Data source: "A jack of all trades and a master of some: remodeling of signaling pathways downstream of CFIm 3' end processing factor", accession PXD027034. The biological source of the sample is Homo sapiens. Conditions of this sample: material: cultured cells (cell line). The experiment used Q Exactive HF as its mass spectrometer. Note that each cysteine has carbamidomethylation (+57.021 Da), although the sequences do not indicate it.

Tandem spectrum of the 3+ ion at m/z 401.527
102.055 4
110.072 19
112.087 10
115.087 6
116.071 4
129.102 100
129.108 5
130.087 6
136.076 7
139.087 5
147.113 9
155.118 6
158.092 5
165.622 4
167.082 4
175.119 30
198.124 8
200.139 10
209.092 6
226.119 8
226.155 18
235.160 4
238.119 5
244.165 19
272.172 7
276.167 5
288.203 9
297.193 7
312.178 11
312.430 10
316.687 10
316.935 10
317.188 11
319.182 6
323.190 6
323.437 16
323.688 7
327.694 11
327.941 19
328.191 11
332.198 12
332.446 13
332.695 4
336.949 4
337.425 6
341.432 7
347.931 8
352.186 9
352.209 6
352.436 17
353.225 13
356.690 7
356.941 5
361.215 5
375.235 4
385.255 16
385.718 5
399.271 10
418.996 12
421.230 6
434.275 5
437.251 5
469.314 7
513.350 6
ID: no peptide assigned
Neutral mass: 1201.559 Da